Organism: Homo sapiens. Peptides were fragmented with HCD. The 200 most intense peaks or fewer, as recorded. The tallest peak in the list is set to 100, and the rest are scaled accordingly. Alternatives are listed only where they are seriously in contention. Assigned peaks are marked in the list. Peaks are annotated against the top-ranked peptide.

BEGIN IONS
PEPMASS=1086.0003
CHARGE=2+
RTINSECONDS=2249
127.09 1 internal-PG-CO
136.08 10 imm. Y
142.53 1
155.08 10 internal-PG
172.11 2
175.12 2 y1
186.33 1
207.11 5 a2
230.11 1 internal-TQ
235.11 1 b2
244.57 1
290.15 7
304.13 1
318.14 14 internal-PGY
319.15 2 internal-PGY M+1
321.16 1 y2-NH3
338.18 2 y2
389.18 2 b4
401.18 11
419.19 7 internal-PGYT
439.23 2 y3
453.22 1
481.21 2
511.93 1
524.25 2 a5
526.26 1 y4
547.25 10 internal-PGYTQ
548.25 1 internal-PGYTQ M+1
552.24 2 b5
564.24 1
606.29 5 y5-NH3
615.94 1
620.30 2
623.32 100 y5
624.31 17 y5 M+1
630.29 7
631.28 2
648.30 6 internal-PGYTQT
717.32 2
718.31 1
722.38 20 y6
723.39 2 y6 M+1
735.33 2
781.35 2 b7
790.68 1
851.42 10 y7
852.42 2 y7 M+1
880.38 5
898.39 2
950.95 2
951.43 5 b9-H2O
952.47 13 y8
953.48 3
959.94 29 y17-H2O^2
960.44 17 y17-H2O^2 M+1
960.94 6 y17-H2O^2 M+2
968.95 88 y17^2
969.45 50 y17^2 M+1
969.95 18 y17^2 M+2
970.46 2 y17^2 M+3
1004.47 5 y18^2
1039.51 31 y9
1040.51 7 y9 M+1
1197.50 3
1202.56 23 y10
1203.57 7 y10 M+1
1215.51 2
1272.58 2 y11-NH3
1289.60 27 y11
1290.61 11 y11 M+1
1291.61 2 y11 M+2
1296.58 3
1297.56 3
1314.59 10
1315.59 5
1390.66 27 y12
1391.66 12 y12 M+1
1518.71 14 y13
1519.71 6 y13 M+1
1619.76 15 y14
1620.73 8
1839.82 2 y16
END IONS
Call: YAPGYTQTSYSTEVPSTYR
Conf.: 0.99
Protein's organism: Homo sapiens | Stretches of unproven order: none